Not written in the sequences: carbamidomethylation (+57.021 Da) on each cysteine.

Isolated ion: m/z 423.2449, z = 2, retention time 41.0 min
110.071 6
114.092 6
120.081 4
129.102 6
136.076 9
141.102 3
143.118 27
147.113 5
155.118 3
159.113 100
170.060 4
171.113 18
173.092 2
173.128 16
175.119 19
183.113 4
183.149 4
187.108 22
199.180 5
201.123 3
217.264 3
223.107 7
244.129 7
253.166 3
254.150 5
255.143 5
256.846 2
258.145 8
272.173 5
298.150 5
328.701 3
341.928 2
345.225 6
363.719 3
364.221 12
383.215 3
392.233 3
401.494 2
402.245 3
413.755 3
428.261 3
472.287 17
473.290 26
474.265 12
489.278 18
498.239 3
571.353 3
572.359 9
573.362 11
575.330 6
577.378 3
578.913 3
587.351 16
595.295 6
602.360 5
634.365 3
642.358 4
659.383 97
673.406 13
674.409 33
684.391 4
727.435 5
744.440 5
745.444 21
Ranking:
- SVGLSNLR [very strong]
Modified residues: none; Elemental formula: C35H64N12O12; Theoretical neutral mass: 844.4767 Da; Precursor mass error: -1.7 ppm; Intensity explained: 51%; Bond coverage: 5 of 7; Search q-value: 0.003; Observed mass: 844.475 Da; Order not fixed by the main ion series: S1-V2, N6-L7
Labelled peaks: 143.12 internal GL-CO | 159.11 a_2 | 171.11 internal GL | 173.13 internal LS-CO | 175.12 y_1 | 183.11 internal LS-H2O | 187.11 b_2 | 201.12 internal LS | 244.13 b_3 | 258.15 internal GLS | 402.25 y_3 | 489.28 y_4 | 602.36 y_5 | 642.36 y_6-NH3 | 659.38 y_6

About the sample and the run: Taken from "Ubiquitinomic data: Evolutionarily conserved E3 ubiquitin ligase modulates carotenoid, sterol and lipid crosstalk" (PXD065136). The specimen is from Phaffia rhodozyma. Sample details: strain: CBS 6938; material: cells; time: 12 h culture; extract: K-ε-GG ubiquitin remnant peptide enrichment. Cleavage enzyme: trypsin. The spectra come from Q Exactive HF-X, and fragmentation was by HCD.